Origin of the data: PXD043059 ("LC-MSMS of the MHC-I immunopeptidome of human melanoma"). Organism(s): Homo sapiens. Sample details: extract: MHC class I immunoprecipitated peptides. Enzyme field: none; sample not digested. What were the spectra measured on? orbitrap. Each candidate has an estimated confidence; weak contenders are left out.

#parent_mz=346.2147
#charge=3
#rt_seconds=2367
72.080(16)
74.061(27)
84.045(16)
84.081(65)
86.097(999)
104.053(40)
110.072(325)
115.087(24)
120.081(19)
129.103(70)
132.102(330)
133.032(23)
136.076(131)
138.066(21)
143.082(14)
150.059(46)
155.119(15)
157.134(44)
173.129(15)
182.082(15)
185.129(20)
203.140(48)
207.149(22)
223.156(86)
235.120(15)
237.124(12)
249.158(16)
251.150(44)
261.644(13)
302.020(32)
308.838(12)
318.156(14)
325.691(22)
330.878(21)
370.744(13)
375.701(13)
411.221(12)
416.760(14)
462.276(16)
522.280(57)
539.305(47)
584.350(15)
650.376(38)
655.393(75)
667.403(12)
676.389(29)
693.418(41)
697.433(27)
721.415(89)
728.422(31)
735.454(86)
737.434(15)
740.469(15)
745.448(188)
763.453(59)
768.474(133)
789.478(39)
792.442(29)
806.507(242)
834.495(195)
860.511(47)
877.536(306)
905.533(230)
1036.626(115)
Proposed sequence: HIRDKLAAI 0.99
Mass error: +3.2 ppm
Explained intensity: 73%
Bonds covered: 6 of 8
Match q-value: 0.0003
Protein: CCR4-NOT transcription complex subunit 2 (CNOT2, Q9NZN8)
Residues: 426-434
Organism: Homo sapiens
Fragment matches: [(84.08, "imm K-NH3"), (86.10, "imm L/I"), (110.07, "imm H"), (115.09, "internal AA-CO"), (132.10, "y1"), (143.08, "internal AA"), (185.13, "y2-H2O"), (203.14, "y2"), (223.16, "a2"), (251.15, "b2"), (261.64, "b4++"), (325.69, "b5++"), (522.28, "b4"), (650.38, "b5"), (745.45, "b6-H2O"), (763.45, "b6"), (768.47, "y7-H2O"), (806.51, "a7"), (834.50, "b7"), (877.54, "a8"), (905.53, "b8"), (1036.63, "parent")]